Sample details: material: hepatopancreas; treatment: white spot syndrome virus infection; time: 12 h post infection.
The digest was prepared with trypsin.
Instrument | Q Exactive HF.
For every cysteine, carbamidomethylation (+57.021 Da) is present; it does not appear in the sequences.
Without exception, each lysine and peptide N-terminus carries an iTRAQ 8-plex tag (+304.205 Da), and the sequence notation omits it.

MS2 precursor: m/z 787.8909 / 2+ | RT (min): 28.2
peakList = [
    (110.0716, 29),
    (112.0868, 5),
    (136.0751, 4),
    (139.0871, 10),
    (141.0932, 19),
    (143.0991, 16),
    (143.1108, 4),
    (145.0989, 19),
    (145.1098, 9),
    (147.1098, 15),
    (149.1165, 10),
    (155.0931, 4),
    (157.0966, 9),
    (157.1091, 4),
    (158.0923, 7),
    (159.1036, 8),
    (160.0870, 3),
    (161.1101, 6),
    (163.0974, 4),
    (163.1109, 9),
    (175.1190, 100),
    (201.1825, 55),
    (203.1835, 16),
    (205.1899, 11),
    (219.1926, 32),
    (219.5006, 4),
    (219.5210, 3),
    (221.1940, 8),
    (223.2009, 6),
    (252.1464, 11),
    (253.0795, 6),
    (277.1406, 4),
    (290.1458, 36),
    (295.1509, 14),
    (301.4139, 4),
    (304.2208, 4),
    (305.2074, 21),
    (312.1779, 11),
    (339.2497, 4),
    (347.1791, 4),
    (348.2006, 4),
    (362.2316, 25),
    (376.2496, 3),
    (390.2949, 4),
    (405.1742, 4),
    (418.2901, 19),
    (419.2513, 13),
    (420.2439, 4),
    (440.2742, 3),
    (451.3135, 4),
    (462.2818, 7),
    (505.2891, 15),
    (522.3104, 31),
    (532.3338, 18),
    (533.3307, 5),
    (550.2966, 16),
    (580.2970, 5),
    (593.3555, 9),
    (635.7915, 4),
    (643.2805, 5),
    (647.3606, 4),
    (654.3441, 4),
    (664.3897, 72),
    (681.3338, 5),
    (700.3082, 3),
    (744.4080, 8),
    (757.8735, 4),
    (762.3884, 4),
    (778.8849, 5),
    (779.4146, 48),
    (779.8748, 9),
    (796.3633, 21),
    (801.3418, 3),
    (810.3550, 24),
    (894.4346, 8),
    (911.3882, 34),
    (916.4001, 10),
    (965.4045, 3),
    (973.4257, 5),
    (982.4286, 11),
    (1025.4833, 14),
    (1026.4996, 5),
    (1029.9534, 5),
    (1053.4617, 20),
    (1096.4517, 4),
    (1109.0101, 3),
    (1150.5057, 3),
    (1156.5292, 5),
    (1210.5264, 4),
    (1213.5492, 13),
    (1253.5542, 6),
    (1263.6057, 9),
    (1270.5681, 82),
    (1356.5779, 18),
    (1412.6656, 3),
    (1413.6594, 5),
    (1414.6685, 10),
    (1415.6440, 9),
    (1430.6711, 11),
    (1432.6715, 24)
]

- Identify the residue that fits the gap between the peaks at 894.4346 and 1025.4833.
  Delta = 131.0487; match: methionine (M) (residue mass 131.0405).

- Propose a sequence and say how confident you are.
  1) GGMMDDAAPIHR - 99%

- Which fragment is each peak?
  {"175.1190": "y1", "312.1779": "y2", "522.3104": "y4", "593.3555": "y5", "664.3897": "y6", "779.4146": "y7", "894.4346": "y8", "1025.4833": "y9", "1156.5292": "y10", "1213.5492": "y11", "362.2316": "b1", "419.2513": "b2", "550.2966": "b3", "681.3338": "b4", "796.3633": "b5", "911.3882": "b6", "982.4286": "b7", "1053.4617": "b8", "1150.5057": "b9", "1263.6057": "b10", "157.1091": "y1-H2O", "158.0923": "y1-NH3", "295.1509": "y2-NH3", "505.2891": "y4-NH3", "647.3606": "y6-NH3", "762.3884": "y7-NH3", "778.8849": "precursor-H2O²⁺", "348.2006": "internal PIH", "110.0716": "imm H", "112.0868": "imm R-NH3"}

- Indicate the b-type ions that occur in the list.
  b1, b2, b3, b4, b5, b6, b7, b8, b9 and b10.